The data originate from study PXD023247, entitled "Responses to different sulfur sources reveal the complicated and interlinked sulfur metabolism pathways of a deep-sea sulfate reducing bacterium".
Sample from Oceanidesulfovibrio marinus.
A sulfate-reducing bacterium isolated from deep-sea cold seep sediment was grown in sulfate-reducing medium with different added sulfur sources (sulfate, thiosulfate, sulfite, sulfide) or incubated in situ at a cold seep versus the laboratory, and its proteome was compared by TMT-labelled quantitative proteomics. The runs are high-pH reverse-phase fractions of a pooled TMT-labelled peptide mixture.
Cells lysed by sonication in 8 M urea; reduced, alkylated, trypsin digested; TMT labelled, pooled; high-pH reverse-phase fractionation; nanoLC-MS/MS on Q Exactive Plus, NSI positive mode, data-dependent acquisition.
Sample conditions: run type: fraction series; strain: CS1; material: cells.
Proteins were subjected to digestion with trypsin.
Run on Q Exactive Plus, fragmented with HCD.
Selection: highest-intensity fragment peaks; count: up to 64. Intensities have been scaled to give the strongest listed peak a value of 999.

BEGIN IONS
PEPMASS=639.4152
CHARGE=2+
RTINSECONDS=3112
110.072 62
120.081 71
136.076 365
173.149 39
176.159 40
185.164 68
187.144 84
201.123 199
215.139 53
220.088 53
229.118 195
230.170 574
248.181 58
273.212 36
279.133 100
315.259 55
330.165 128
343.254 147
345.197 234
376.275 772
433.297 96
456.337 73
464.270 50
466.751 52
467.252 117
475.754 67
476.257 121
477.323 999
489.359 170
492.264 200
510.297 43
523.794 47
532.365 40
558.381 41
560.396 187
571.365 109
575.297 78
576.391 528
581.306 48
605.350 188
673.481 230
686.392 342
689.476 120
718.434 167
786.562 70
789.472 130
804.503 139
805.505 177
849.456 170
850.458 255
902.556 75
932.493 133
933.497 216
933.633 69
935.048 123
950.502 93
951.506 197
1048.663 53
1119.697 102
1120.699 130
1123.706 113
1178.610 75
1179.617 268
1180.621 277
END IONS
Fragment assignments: 376.275 [y1 +K(tmt)] | 489.359 [y2 +L] | 560.396 [y3 +A] | 673.481 [y4 +L] | 786.562 [y5 +I] | 933.633 [y6 +F] | 345.197 [b1 +(tmt)-D] | 492.264 [b2 +F] | 605.350 [b3 +I] | 718.434 [b4 +L] | 789.472 [b5 +A] | 902.556 [b6 +L] | 464.270 [a2] | 120.081 [immonium F] | 230.170 [whole tag]
Match: (tmt)-DFILALK(tmt), probability 99%
Elemental formula: C56[13C]8H106N10[15N]2O14 | Mass error: -0.2 ppm | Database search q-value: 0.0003 | Protein: ParB/Sulfiredoxin domain-containing protein (E8L03_15305, A0ABX6NI30) | Measured neutral mass: 1276.816 Da